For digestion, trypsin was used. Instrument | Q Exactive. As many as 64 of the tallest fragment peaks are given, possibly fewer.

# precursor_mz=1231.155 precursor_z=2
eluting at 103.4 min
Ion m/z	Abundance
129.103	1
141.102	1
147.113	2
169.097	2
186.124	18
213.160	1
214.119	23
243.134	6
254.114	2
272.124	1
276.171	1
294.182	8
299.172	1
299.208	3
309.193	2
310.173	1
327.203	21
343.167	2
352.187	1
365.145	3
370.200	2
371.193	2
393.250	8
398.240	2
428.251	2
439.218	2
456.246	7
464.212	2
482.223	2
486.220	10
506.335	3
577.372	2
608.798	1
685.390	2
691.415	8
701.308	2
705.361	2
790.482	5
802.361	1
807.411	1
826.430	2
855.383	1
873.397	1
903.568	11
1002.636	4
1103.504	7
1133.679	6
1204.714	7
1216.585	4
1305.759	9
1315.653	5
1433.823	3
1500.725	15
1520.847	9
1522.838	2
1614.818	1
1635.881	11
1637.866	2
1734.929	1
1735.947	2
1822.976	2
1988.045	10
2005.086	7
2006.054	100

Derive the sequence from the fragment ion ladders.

The 2+ precursor ion, m/z 1231.155, has neutral mass 2460.295 Da.

From a start of water plus a proton (19.018), the y ions read from the C-terminal end:
y1 147.113: +128.095 = K
y2 294.182: +147.069 = F
y3 393.250: +99.068 = V
y4 506.335: +113.085 = L/I
y5 577.372: +71.037 = A
y6 691.415: +114.043 = N
y7 790.482: +99.067 = V
y8 903.568: +113.086 = L/I
y9 1002.636: +99.068 = V
y10 1133.679: +131.043 = M
y11 1204.714: +71.035 = A
y12 1305.759: +101.045 = T
y13 1433.823: +128.064 = Q
y14 1520.847: +87.024 = S
y15 1635.881: +115.034 = D
y? 2006.054: +370.173 = a gap, left open
Delta mass, final y ion to intact peptide (MH+): 455.25 = a gap, left open

From the N-terminus, the b series, with one proton (1.007) as its origin:
b2 214.119: +213.112 = possibly G + R, or N + V
b3 327.203: +113.084 = L/I
b4 456.246: +129.043 = a mass that would fit E
b? 826.430: +370.184 = a gap, left open

What the steps support is [gap 213.112]L[gap 129.043][gap 370.184]DSQTAMVLVNALVFK; they leave the rest open. Each L may be isoleucine.

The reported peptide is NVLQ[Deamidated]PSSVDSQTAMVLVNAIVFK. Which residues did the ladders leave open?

213.112 Da is NV, whose residues add up to 213.111.
129.043 Da is Q[Deamidated], whose residues add up to 129.043.
370.184 Da is PSSV, whose residues add up to 370.185.
Peptide mass: 2460.293 Da (calculated).

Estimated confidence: 99%
Labelled peaks:
m/z 129.103: y1-H2O+
m/z 147.113: y1+
m/z 186.124: a2+
m/z 213.160: int(VL)
m/z 214.119: b2+
m/z 243.134: int(LQ[Deamidated])
m/z 254.114: int(PSS-H2O)
m/z 272.124: int(PSS)
m/z 276.171: y2-H2O+
m/z 294.182: y2+
m/z 299.172: int(NAI)
m/z 299.208: a3+
m/z 309.193: b3-H2O+
m/z 310.173: b3-NH3+
m/z 327.203: b3+
m/z 371.193: int(PSSV)
m/z 393.250: y3+
m/z 398.240: int(LVNA)
m/z 428.251: a4+
m/z 439.218: b4-NH3+
m/z 456.246: b4+
m/z 486.220: int(PSSVD)
m/z 506.335: y4+
m/z 577.372: y5+
m/z 691.415: y6+
m/z 790.482: y7+
m/z 826.430: b8+
m/z 903.568: y8+
m/z 1002.636: y9+
m/z 1133.679: y10+
m/z 1204.714: y11+
m/z 1305.759: y12+
m/z 1433.823: y13+
m/z 1520.847: y14+
m/z 1635.881: y15+
m/z 1988.045: y19-H2O+
m/z 2006.054: y19+